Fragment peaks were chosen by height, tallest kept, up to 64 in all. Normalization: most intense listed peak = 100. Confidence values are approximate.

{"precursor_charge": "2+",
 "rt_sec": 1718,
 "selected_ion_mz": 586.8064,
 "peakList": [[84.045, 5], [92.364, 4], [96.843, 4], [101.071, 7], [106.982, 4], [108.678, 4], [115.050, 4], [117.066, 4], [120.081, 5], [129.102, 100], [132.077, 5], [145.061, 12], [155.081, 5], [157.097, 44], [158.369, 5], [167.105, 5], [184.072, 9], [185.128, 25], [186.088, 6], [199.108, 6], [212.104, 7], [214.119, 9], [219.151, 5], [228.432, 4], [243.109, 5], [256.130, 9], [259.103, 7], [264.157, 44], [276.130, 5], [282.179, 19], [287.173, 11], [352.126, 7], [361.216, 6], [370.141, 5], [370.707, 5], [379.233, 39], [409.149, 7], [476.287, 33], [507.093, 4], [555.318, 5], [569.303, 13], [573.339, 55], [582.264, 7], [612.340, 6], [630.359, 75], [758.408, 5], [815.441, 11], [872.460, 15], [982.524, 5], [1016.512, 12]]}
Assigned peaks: 185.13: y1 +R(+10.01); 282.18: y2 +P; 379.23: y3 +P; 476.29: y4 +P; 573.34: y5 +P; 630.36: y6 +G; 815.44: y8 +GQ; 872.46: y9 +G; 1016.51: y11 +GS; 157.10: b2 +GV; 214.12: b3 +G; 582.26: b8-H2O; 129.10: a2; 115.05: int GG; 117.07: int GS-CO; 145.06: int GS; 155.08: int GP; 186.09: int GQ; 243.11: int GGQ; 259.10: int GSGG; 84.05: imm Q-NH3; 101.07: imm Q
Sequences that fit:
  GVGSGGQGPPPPR(+10.01), 0.99
Calculated monoisotopic mass: 1171.5973 Da
Precursor error: +0.8 ppm
Explained intensity: 71%
Backbone bonds with an ion: 10 of 12
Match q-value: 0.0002
Protein match: Protein PRRC2A (PRRC2A, P48634)
Neutral mass: 1171.598 Da
Residues whose order the peaks leave open: G1-V2, G6-Q7

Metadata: Species of origin: Homo sapiens. The protease here was trypsin. The spectra were recorded on Q Exactive.